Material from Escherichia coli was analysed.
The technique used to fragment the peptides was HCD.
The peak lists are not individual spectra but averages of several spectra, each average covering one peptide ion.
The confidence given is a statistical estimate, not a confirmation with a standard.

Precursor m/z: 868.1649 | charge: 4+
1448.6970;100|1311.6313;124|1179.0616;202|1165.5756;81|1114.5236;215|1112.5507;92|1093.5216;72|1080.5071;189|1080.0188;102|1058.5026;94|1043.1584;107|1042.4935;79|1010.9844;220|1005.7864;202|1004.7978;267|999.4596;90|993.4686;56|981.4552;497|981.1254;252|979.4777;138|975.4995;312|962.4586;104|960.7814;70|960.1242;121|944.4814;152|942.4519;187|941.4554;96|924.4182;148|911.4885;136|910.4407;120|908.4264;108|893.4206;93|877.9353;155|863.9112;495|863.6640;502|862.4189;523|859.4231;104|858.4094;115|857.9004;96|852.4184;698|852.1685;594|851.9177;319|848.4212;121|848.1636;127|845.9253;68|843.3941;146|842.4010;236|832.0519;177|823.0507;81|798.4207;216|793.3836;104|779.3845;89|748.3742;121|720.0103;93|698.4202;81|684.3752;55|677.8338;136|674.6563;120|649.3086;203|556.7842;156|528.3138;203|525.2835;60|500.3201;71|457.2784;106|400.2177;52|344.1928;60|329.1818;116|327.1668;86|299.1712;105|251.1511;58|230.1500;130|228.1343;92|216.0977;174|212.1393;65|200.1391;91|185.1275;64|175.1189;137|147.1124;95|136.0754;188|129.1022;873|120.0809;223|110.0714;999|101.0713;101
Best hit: KTN[Deamidated]LAGLMDGYFHHEASIEGGQHLNVNVM[Oxidation]NR - 0.70; or KTNLAGLMDGYFHHEASIEGGQ[Deamidated]HLNVNVM[Oxidation]NR - 0.25
The doubt is over which residue is modified.
Protein: Formate acetyltransferase 1 (pflB, P09373)
Peak identities (first sequence): 101.0713: Q immonium | 110.0714: H immonium | 120.0809: F immonium | 136.0754: Y immonium | 175.1189: y1 | 185.1275: internal-LA | 200.1391: internal-LN-CO | 212.1393: b2-H2O | 228.1343: internal-LN | 230.1500: b2 | 251.1511: internal-HL | 327.1668: b3-H2O | 556.7842: y9(2+) | 649.3086: y5 | 677.8338: y12(2+) | 684.3752: y6-CH4SO | 720.0103: y19(3+) | 748.3742: y6 | 798.4207: y7-CH4SO | 845.9253: y16-CH4SO(2+) | 852.1685: parent-CH4SO(4+) | 852.4184: parent-CH4SO(4+) M+1 | 862.4189: y7 | 863.6640: parent-H2O(4+) | 863.9112: parent-NH3(4+) | 877.9353: y16(2+) | 924.4182: y24(3+) | 942.4519: y17(2+) | 975.4995: y8 | 981.1254: y26(3+) | 981.4552: y26(3+) M+1 | 1004.7978: y27(3+) | 1010.9844: y18(2+) | 1042.4935: y28(3+) | 1058.5026: b19(2+) | 1112.5507: y9 | 1114.5236: y30(3+)